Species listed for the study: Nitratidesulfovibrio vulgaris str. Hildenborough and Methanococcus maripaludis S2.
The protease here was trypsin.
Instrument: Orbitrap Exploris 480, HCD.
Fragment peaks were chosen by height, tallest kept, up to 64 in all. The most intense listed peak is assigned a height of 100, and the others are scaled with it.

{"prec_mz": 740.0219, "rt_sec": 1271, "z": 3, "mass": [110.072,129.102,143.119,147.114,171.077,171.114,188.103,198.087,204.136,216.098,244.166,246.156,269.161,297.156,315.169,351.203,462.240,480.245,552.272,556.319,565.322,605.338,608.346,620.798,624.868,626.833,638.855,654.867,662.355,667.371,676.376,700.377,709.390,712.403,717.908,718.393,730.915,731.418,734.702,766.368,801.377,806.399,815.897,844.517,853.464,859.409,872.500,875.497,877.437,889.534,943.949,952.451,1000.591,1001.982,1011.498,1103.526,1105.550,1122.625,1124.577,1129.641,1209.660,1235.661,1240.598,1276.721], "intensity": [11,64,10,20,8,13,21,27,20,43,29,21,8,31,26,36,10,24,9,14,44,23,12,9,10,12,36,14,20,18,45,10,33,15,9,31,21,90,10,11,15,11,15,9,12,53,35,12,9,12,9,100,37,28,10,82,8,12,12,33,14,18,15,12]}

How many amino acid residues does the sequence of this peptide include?
20 residues long.

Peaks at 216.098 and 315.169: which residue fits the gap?
Gap 99.071: valine (V), residue mass 99.068.

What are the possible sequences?
1. NTVWSVQYHPEAGPGPHDAR, probability 0.99

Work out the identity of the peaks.
952.451 (y17++); 1103.526 (y11+); 859.409 (y16++); 216.098 (b2+); 297.156 (b3-H2O+); 1001.982 (y18++); 198.087 (b2-H2O+); 315.169 (b3+); 246.156 (y2+); 188.103 (a2+); 1240.598 (y12+); 815.897 (y15++); 110.072 (Imm-H); 766.368 (y14++); 806.399 (y8+); 943.949 (y17-NH3++); 552.272 (y11++); 877.437 (y9+); 620.798 (y12++)
Probably co-isolated: RVYSVGPLKEFGK (2+, m/z 740.42): 147.114 (y1+); 204.136 (y2+); 351.203 (y3+); 480.245 (y4+); 608.346 (y5+); 872.500 (b8+); 1129.641 (b10+); 1276.721 (b11+)